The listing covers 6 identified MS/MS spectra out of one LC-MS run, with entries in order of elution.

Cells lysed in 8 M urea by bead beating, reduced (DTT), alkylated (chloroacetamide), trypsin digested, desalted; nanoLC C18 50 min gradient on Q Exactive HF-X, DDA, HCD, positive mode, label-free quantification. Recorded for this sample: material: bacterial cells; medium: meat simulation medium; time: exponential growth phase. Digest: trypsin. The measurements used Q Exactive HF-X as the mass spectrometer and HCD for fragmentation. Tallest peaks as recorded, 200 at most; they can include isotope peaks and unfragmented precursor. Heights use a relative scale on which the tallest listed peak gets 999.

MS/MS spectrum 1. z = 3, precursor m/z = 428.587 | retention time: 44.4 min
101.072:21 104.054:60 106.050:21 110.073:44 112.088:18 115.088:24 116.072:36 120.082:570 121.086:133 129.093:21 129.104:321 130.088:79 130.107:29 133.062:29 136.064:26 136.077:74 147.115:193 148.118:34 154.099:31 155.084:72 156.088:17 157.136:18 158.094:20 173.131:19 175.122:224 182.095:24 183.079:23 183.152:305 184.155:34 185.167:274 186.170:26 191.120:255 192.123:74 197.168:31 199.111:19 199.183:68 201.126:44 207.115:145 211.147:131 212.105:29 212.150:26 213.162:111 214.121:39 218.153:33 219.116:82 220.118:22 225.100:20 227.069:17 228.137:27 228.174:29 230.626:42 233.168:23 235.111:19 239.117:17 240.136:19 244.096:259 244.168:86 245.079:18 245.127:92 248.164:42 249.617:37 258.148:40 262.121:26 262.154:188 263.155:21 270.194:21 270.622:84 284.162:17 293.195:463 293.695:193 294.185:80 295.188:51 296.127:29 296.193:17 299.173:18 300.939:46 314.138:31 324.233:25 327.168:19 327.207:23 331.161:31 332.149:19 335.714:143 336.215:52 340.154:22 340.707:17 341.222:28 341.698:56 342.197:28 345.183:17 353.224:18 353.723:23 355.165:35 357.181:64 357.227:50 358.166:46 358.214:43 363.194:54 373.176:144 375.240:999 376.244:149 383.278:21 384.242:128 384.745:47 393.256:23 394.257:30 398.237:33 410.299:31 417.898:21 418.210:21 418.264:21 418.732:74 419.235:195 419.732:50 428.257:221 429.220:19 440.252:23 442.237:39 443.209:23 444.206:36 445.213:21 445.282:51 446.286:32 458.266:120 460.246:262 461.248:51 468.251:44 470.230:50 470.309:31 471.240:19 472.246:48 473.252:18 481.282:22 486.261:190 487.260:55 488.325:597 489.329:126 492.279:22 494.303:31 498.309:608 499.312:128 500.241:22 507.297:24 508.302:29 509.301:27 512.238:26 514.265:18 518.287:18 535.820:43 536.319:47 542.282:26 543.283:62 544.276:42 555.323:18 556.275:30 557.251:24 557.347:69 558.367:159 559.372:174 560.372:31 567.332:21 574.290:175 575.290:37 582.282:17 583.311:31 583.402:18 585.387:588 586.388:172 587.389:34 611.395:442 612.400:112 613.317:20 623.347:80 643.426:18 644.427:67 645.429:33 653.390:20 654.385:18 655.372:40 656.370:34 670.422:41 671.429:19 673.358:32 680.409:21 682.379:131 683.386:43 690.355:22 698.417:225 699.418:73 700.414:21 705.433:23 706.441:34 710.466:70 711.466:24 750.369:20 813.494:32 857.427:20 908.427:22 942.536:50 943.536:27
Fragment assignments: 112.088 = imm(R-17); 129.104 = y1-18; 130.088 = y1-17; 130.107 = y1-18 M+1; 147.115 = y1; 148.118 = y1 M+1; 230.626 = y4^2+; 270.194 = b2; 345.183 = y3-18; 363.194 = y3; 383.278 = b3; 442.237 = y4-18; 460.246 = y4; 461.248 = y4 M+1; 481.282 = b4-17; 498.309 = b4; 499.312 = b4 M+1; 555.323 = y10-18^2+; 556.275 = y5-18; 574.290 = y5; 575.290 = y5 M+1; 583.402 = a5; 611.395 = b5; 612.400 = b5 M+1; 673.358 = y6; 710.466 = b6; 711.466 = b6 M+1
Hits: {"RLIDIVNPTDK": "confident"}
Modified residues: none; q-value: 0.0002
Likely also present: IVKEDLPIISR (3+, m/z 428.27): 175.122 = y1; 213.162 = b2; 262.154 = y2; 375.240 = y3; 488.325 = y4; 698.417 = b6; 813.494 = y7; 942.536 = y8

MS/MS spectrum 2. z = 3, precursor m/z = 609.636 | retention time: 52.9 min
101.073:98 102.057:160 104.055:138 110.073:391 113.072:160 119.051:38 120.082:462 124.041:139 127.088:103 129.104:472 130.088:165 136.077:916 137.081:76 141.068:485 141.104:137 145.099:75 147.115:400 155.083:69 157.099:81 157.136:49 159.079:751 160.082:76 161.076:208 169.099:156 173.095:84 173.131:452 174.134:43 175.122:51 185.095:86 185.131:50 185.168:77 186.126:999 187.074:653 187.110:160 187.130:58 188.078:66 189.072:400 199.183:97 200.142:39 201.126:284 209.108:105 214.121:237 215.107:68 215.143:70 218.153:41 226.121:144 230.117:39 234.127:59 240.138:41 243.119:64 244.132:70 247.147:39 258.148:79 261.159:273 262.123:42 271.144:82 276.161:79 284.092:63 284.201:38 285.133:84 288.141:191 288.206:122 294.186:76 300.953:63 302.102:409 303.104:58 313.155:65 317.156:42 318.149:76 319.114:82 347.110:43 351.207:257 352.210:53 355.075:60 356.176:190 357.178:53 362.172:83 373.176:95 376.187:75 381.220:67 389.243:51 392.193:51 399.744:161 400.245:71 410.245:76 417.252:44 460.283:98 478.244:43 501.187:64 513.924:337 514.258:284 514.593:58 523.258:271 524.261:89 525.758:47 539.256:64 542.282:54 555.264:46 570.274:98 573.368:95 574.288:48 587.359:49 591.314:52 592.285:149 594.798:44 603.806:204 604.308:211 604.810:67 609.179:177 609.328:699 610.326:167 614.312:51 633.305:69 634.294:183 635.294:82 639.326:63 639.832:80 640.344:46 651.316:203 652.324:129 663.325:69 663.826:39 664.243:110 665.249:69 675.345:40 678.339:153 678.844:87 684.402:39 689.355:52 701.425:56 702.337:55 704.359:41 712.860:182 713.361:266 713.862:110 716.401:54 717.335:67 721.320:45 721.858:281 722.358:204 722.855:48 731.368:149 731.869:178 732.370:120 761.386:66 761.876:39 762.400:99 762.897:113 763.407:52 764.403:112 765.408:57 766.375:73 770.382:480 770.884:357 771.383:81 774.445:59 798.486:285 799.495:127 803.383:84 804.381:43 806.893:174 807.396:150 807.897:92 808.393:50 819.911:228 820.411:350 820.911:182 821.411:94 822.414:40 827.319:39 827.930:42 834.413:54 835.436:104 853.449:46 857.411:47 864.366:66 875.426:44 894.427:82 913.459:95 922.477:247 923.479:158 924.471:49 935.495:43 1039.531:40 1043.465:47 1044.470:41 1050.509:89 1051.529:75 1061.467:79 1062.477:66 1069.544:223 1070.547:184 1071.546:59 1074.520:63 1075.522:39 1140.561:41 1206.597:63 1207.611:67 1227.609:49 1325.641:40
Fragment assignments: 101.073 = imm(Q); 104.055 = imm(M); 110.073 = imm(H); 120.082 = imm(F); 129.104 = y1-18; 130.088 = y1-17; 136.077 = imm(Y); 137.081 = imm(Y) M+1; 147.115 = y1; 186.126 = a2; 187.130 = a2 M+1; 214.121 = b2; 244.132 = y2-17; 261.159 = y2; 271.144 = b3; 288.141 = int. VGM; 376.187 = y3; 525.758 = y8^2+; 539.256 = y4; 663.325 = y10^2+; 663.826 = y10^2+ M+1; 712.860 = y11^2+; 713.361 = y11^2+ M+1; 713.862 = y11^2+ M+2; 766.375 = y6; 806.893 = y13^2+; 807.396 = y13^2+ M+1; 807.897 = y13^2+ M+2; 808.393 = y13^2+ M+3; 913.459 = y7; 1050.509 = y8; 1325.641 = y10
Hits: {"NVGMVFQHFNLYDNK at M+1": "fairly confident"}
Modified residues: none

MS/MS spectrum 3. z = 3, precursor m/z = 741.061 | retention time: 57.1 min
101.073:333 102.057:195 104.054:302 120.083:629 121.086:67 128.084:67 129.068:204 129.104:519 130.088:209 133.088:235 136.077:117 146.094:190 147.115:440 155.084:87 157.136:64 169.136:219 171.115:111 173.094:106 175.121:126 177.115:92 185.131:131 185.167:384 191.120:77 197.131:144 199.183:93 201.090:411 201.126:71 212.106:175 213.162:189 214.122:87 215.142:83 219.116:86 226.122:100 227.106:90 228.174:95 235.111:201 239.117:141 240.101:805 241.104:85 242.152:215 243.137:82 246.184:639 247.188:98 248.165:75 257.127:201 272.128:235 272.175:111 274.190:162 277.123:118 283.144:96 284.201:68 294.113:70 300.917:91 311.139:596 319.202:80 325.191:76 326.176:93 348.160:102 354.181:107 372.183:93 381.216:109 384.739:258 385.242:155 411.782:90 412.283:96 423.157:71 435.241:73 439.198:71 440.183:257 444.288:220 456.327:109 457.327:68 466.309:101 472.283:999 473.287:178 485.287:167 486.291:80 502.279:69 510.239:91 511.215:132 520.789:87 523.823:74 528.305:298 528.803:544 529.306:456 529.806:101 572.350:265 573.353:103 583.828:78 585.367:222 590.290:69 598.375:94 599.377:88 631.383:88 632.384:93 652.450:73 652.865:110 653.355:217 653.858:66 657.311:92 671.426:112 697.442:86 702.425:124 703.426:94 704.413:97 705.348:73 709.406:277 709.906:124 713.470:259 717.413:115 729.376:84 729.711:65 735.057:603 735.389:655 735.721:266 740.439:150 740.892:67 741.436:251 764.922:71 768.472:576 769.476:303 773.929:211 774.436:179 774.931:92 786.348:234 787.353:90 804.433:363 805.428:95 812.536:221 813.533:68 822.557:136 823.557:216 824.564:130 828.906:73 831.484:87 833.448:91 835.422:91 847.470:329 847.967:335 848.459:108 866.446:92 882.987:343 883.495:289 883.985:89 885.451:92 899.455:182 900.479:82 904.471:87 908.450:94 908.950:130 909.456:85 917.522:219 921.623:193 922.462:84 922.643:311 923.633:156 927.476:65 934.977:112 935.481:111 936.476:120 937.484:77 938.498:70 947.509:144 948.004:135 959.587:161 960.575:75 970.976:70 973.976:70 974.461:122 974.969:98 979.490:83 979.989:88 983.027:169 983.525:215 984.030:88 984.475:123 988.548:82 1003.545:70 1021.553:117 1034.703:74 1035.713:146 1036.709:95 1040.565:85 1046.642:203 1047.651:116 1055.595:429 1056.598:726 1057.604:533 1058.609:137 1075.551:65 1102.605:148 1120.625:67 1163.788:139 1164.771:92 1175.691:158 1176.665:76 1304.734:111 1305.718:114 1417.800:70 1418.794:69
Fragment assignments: 101.073 = a1; 102.057 = imm(E); 120.083 = imm(F); 121.086 = imm(F) M+1; 129.104 = y1-18; 130.088 = y1-17; 147.115 = y1; 228.174 = y2-18; 239.117 = b2-18; 240.101 = b2-17; 241.104 = b2-17 M+1; 246.184 = y2; 247.188 = y2 M+1; 257.127 = b2; 272.128 = int. AEA; 311.139 = b3-17; 326.176 = int. PEV; 348.160 = int. EAF; 372.183 = int. ELE; 439.198 = b4-18; 440.183 = b4-17; 472.283 = y4; 473.287 = y4 M+1; 510.239 = b5-18; 511.215 = b5-17; 523.823 = y9^2+; 585.367 = y5; 652.865 = y11^2+; 657.311 = b6-18; 709.406 = y12^2+; 709.906 = y12^2+ M+1; 713.470 = y6; 735.057 = p-18^3+; 735.389 = p-18^3+ M+1; 735.721 = p-18^3+ M+2; 764.922 = y13-18^2+; 773.929 = y13^2+; 774.436 = y13^2+ M+1; 774.931 = y13^2+ M+2; 786.348 = b7-18; 787.353 = b7-18 M+1; 812.536 = y7; 813.533 = y7 M+1; 847.470 = y14^2+; 847.967 = y14^2+ M+1; 866.446 = b15-18^2+; 882.987 = y15^2+; 883.495 = y15^2+ M+1; 947.509 = y16^2+; 948.004 = y16^2+ M+1; 979.490 = b17-18^2+; 979.989 = b17-18^2+ M+1; 983.027 = y17^2+; 983.525 = y17^2+ M+1; 984.030 = y17^2+ M+2; 1046.642 = y9; 1047.651 = y9 M+1; 1175.691 = y10; 1304.734 = y11; 1417.800 = y12
Hits: {"QQAEAFELEESFVKIPEVK": "confident"}
Modified residues: none; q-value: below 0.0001
Likely also present: VSGGLHGVGASVVNALSTNLDVR (3+, m/z 741.41): 175.121 = y1; 274.190 = y2; 804.433 = y7; 917.522 = y8; 988.548 = y9; 1021.553 = b12; 1102.605 = y10; 1120.625 = b13; 1418.794 = b16

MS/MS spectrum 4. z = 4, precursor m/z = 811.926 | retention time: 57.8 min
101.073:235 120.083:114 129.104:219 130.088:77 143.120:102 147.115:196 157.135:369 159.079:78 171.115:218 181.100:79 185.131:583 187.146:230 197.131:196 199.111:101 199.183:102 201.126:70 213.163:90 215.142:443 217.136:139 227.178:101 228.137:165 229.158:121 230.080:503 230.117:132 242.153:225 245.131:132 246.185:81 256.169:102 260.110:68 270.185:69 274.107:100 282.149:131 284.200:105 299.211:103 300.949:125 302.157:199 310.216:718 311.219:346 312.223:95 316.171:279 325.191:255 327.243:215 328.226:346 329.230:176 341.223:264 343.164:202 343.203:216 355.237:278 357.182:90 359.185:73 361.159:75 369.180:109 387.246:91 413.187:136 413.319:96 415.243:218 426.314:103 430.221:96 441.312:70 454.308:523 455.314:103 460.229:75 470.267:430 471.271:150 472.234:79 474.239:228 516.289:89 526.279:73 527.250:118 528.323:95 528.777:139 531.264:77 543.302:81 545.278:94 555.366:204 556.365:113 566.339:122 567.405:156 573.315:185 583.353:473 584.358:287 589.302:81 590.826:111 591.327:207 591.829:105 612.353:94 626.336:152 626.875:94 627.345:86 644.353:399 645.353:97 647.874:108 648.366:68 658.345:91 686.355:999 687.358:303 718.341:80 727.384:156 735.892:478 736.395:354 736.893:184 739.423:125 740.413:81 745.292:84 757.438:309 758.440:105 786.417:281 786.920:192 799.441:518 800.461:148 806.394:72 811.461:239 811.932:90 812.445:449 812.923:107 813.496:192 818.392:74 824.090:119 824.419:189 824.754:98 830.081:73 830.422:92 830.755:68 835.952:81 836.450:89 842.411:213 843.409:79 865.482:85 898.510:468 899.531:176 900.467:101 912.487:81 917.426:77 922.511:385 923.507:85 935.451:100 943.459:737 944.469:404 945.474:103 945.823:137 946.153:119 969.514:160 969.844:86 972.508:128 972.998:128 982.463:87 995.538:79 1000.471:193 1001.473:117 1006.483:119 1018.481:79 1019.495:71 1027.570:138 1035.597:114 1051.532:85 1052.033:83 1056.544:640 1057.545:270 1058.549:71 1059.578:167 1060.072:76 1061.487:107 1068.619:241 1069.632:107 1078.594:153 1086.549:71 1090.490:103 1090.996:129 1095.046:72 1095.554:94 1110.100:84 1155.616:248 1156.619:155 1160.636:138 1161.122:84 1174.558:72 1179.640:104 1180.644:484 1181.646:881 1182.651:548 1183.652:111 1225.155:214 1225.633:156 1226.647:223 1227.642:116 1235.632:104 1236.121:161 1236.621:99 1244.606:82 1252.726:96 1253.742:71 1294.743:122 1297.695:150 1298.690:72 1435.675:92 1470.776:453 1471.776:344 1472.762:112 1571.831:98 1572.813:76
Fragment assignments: 101.073 = imm(Q); 120.083 = imm(F); 129.104 = y1-18; 130.088 = y1-17; 147.115 = y1; 187.146 = a2; 197.131 = b2-18; 215.142 = b2; 229.158 = y2-17; 246.185 = y2; 274.107 = int. GSE; 284.200 = int. VAI; 302.157 = int. MVA; 316.171 = int. PFA; 325.191 = b3-18; 343.203 = b3; 361.159 = int. TQM; 415.243 = int. MVAI; 430.221 = int. QMVA; 460.229 = int. TQMV; 472.234 = y8^2+; 474.239 = b4; 528.323 = int. PFAVI; 528.777 = y9^2+; 573.315 = b5; 612.353 = y5; 626.336 = b6-18; 627.345 = b6-18 M+1; 644.353 = b6; 645.353 = b6 M+1; 727.384 = y6; 735.892 = y13^2+; 736.395 = y13^2+ M+1; 736.893 = y13^2+ M+2; 739.423 = b7-18; 740.413 = b7-17; 757.438 = b7; 758.440 = b7 M+1; 786.417 = y14^2+; 786.920 = y14^2+ M+1; 811.932 = p^4+; 835.952 = y15^2+; 836.450 = y15^2+ M+1; 842.411 = y7; 843.409 = y7 M+1; 900.467 = y16^2+; 943.459 = y8; 944.469 = y8 M+1; 945.474 = y8 M+2; 972.508 = y18^2+; 1051.532 = y20^2+; 1052.033 = y20^2+ M+1; 1056.544 = y9; 1057.545 = y9 M+1; 1058.549 = y9 M+2; 1086.549 = y21-17^2+; 1095.046 = y21^2+; 1095.554 = y21^2+ M+1; 1155.616 = y10; 1156.619 = y10 M+1; 1226.647 = y11; 1227.642 = y11 M+1; 1235.632 = y24-18^2+; 1470.776 = y13; 1471.776 = y13 M+1; 1571.831 = y14
Hits: {"LTQMVAIPTTSGTGSEVTPFAVITDDQTHVK": "confident"}
Modified residues: none; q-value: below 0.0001
Likely also present: AVGVDFIGGYSALVQK (2+, m/z 812.45): 171.115 = b2; 228.137 = b3; 589.302 = b6; 922.511 = y9; 1035.597 = y10; 1297.695 = y12

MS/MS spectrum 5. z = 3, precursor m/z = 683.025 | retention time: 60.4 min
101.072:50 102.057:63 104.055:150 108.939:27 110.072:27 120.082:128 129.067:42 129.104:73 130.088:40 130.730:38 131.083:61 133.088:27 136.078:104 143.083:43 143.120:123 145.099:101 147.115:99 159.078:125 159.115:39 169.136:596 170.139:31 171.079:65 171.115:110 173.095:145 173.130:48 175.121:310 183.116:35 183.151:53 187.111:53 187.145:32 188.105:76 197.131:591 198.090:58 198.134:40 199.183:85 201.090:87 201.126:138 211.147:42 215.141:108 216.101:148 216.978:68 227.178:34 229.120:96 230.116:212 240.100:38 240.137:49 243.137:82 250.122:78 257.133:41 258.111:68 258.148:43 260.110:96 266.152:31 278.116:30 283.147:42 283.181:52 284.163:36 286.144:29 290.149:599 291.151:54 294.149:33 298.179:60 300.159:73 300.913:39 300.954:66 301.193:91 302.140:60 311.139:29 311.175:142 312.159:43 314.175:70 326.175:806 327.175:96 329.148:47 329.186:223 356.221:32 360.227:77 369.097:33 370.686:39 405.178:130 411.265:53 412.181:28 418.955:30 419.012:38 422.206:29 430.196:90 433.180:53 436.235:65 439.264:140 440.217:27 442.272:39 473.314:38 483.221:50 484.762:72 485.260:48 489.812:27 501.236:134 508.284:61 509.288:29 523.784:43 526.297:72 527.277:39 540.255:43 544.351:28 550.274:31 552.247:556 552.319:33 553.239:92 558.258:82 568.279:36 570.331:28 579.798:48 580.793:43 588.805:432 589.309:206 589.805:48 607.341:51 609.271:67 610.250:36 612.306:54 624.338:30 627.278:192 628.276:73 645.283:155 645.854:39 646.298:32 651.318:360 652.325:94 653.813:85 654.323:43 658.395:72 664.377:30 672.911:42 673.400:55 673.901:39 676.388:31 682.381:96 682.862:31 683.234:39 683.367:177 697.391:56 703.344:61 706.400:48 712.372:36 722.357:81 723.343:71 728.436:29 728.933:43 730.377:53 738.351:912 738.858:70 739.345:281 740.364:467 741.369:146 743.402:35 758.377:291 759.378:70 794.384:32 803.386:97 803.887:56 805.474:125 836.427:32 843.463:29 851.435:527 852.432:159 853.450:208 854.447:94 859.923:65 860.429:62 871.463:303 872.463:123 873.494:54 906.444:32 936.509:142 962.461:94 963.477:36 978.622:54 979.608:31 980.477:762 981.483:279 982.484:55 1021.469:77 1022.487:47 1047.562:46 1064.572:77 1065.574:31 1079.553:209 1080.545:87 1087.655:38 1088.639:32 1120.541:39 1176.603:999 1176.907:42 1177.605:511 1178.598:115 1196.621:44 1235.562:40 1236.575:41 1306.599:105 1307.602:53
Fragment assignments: 101.072 = imm(Q); 102.057 = imm(E); 120.082 = imm(F); 129.067 = int. AG; 145.099 = a2; 159.115 = int. SV-28; 169.136 = int. PV-28; 170.139 = int. PV-28 M+1; 173.095 = b2; 173.130 = int. SI-28; 175.121 = y1; 183.116 = int. SI-18; 183.151 = int. IP-28; 187.111 = int. SV; 197.131 = int. PV; 198.090 = int. AGS-18; 198.134 = int. PV M+1; 199.183 = int. II-28; 201.090 = int. AE; 201.126 = int. SI; 211.147 = int. IP; 215.141 = int. EI-28; 216.101 = int. AGS; 227.178 = int. II; 229.120 = int. VE; 230.116 = int. EQ-28; 240.100 = int. EQ-18; 240.137 = int. GSI-18; 243.137 = int. EI; 258.111 = int. EQ; 258.148 = int. GSI; 290.149 = y2; 291.151 = y2 M+1; 302.140 = b3; 311.139 = int. AEQ-18; 326.175 = int. PVE; 327.175 = int. PVE M+1; 329.148 = int. AEQ; 329.186 = int. AGSI; 405.178 = y3; 411.265 = int. SIIP; 430.196 = b4; 439.264 = int. IPVE; 483.221 = b5-18; 501.236 = b5; 526.297 = int. PVEIS; 552.247 = y4; 558.258 = b6; 579.798 = y10-18^2+; 588.805 = y10^2+; 589.309 = y10^2+ M+1; 589.805 = y10^2+ M+2; 627.278 = b7-18; 628.276 = b7-18 M+1; 651.318 = y5; 652.325 = y5 M+1; 730.377 = a8; 738.351 = y6; 740.364 = b8-18; 741.369 = b8-18 M+1; 758.377 = b8; 759.378 = b8 M+1; 843.463 = a9; 851.435 = y7; 852.432 = y7 M+1; 853.450 = b9-18; 854.447 = b9-18 M+1; 871.463 = b9; 872.463 = b9 M+1; 962.461 = y8-18; 980.477 = y8; 981.483 = y8 M+1; 982.484 = y8 M+2; 1079.553 = y9; 1176.603 = y10; 1177.605 = y10 M+1; 1196.621 = b12
Hits: {"TAEQAGSIIPVEISVFDDR": "confident"}
Modified residues: none; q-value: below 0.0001

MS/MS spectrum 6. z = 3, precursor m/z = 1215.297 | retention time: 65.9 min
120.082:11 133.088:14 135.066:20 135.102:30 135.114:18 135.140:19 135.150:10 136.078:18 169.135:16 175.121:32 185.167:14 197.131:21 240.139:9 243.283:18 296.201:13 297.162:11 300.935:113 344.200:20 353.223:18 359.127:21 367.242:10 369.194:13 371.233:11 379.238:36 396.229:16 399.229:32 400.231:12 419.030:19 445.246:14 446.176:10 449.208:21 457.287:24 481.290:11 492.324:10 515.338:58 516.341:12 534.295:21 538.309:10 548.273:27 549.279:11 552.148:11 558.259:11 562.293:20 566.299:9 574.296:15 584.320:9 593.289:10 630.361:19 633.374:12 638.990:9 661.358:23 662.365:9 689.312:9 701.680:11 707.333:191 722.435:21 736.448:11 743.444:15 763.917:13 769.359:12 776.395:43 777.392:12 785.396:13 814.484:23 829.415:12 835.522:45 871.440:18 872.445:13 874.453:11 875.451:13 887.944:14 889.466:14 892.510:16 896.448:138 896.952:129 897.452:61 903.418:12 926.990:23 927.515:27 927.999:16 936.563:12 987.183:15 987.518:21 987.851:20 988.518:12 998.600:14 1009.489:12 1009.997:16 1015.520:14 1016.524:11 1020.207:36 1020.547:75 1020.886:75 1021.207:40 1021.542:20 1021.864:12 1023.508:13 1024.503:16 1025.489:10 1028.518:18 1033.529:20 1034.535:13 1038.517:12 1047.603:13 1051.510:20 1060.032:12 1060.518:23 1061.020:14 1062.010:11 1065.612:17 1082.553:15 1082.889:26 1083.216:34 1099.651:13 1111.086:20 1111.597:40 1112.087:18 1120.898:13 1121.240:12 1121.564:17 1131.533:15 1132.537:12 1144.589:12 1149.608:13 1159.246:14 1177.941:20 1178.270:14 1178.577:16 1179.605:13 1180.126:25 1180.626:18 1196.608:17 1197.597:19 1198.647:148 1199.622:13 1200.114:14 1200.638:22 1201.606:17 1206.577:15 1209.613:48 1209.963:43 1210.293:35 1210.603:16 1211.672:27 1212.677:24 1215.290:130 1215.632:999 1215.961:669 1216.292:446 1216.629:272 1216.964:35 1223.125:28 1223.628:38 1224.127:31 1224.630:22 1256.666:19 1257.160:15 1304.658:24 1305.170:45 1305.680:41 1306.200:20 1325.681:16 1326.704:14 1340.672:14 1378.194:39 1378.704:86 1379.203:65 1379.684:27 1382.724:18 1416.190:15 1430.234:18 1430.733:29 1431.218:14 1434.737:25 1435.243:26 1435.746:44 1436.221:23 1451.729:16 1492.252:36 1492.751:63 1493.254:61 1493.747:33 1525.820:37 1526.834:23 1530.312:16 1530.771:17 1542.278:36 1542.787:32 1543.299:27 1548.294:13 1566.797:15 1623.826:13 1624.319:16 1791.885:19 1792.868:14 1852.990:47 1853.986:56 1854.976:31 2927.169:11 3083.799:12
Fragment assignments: 120.082 = imm(F); 136.078 = imm(Y); 175.121 = y1; 371.233 = a4; 399.229 = b4; 400.231 = b4 M+1; 449.208 = int. GLDY; 515.338 = y4; 516.341 = y4 M+1; 534.295 = a5; 562.293 = b5; 630.361 = y5; 661.358 = b6; 662.365 = b6 M+1; 743.444 = y6; 776.395 = b7; 777.392 = b7 M+1; 814.484 = y7; 887.944 = b15-17^2+; 889.466 = b8; 896.448 = b15^2+; 896.952 = b15^2+ M+1; 897.452 = b15^2+ M+2; 926.990 = y17^2+; 998.600 = y9; 1009.489 = b17^2+; 1009.997 = b17^2+ M+1; 1024.503 = y19-17^2+; 1051.510 = b18-17^2+; 1060.032 = b18^2+; 1099.651 = y10; 1111.086 = y20^2+; 1111.597 = y20^2+ M+1; 1120.898 = y29^3+; 1121.240 = y29^3+ M+1; 1179.605 = y21^2+; 1199.622 = b10; 1209.613 = p-17^3+; 1211.672 = y11-17; 1212.677 = y11-17 M+1; 1215.290 = p^3+; 1223.125 = y22^2+; 1223.628 = y22^2+ M+1; 1224.127 = y22^2+ M+2; 1224.630 = y22^2+ M+3; 1304.658 = y23^2+; 1305.170 = y23^2+ M+1; 1305.680 = y23^2+ M+2; 1378.194 = y24^2+; 1378.704 = y24^2+ M+1; 1379.203 = y24^2+ M+2; 1434.737 = y25^2+; 1435.243 = y25^2+ M+1; 1435.746 = y25^2+ M+2; 1492.252 = y26^2+; 1492.751 = y26^2+ M+1; 1493.254 = y26^2+ M+2; 1493.747 = y26^2+ M+3; 1525.820 = y14; 1526.834 = y14 M+1; 1791.885 = b15; 1852.990 = y17; 1853.986 = y17 M+1; 1854.976 = y17 M+2
Hits: {"LGLDYVDIFYSHRPDPETPAEETALALDQLVR": "confident"}
Modified residues: none; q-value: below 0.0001